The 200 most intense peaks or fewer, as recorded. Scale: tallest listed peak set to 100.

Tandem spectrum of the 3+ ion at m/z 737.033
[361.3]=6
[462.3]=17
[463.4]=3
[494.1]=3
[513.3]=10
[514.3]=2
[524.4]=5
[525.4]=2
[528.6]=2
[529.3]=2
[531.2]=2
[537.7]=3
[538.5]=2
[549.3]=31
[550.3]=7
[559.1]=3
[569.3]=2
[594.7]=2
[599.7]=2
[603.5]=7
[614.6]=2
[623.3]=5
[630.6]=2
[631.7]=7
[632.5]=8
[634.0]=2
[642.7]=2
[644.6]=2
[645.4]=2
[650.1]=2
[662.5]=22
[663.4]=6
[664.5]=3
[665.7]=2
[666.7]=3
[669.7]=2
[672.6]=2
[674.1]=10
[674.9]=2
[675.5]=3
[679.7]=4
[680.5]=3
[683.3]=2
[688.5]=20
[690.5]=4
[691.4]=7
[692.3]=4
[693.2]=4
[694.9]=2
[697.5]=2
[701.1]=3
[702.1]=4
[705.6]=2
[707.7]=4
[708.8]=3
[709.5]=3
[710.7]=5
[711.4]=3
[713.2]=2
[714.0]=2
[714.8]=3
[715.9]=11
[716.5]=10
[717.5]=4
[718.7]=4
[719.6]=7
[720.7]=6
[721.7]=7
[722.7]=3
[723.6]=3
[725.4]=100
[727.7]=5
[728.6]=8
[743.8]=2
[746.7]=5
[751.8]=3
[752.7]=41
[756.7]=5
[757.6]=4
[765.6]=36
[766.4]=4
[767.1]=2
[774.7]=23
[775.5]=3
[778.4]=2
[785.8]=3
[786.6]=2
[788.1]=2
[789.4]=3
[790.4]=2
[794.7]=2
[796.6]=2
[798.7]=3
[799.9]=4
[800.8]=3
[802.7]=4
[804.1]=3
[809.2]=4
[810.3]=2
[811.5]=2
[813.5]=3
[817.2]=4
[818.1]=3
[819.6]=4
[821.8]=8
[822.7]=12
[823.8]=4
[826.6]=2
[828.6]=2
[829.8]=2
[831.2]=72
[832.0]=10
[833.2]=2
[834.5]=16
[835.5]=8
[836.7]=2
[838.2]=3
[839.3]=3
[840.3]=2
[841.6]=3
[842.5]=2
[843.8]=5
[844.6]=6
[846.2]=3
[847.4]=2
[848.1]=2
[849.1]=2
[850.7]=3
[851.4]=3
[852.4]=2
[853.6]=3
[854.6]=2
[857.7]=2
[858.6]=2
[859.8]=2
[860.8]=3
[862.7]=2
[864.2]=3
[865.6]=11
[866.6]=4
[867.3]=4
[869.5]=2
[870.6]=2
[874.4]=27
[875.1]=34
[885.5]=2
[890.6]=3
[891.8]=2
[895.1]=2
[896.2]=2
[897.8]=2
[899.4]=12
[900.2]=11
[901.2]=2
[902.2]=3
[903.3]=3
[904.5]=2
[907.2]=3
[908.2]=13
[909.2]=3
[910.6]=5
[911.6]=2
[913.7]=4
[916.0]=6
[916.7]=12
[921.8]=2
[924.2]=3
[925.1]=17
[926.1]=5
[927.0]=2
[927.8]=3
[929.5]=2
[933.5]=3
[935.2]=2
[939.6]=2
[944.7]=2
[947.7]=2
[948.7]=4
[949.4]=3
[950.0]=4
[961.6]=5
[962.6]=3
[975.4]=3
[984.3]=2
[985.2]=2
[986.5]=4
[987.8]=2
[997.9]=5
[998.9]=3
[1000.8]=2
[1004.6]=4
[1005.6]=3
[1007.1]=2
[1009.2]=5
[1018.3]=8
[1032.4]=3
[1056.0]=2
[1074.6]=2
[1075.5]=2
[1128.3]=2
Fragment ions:
361.3  y2 +WR
462.3  y3 +T
549.3  y4 +S
662.5  y5 +L
834.5  y7 +TA
1004.6  y9 +GL
1074.6  b10
688.5  b13^2 +MGL
774.7  b15^2 +TA
831.2  b16^2 +L
874.4  b17^2 +S
925.1  b18^2 +T
1018.3  b19^2 +W
716.5  y6-NH3
765.6  b15-H2O^2
865.6  b17-H2O^2
463.4  y3 iso1
550.3  y4 iso1
663.4  y5 iso1
717.5  y6-NH3 iso1
835.5  y7 iso1
1005.6  y9 iso1
Putative IDs:
#1 NAYHGASPYLMGLTALSTWR 0.99
Mods: none
Formula: C100H149N27O28S
Calculated mass: 2208.0786 Da
Backbone bonds with an ion: 8 of 19
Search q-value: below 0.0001
Neutral mass: 2208.077 Da

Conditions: The sample under study is from Magallana gigas. Digestion of the proteins employed trypsin. MS2 resolution: low (0.5 m/z tolerance).